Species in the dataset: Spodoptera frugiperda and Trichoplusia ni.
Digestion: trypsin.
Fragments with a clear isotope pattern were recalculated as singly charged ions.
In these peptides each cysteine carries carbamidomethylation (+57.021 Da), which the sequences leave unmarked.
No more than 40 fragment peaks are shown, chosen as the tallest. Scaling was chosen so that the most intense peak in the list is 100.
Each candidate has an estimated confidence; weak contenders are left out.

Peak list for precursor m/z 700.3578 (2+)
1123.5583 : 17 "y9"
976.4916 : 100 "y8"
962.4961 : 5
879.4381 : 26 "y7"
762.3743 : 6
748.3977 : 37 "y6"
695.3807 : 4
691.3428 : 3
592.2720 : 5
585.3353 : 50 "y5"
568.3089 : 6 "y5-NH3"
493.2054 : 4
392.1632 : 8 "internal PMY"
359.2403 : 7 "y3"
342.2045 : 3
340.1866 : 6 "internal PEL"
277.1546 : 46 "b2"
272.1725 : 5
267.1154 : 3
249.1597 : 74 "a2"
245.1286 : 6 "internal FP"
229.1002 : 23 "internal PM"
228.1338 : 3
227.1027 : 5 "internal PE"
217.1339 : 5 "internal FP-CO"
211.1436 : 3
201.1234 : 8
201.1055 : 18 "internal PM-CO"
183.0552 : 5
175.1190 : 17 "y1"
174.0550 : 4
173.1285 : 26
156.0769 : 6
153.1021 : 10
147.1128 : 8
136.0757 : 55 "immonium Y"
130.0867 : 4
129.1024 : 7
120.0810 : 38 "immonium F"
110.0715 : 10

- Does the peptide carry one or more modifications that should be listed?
  No, none to report.

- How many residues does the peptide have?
  11 amino acid residues.

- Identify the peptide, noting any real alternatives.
  YLFPMYPELAR (prob. 0.99)

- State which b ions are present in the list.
  b2.

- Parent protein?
  Uncharacterized protein LOC118274517 isoform X1 (LOC118274517, A0A9R0DTU2, Spodoptera frugiperda), residues 85 to 95; number of other genes with the same peptide: 2.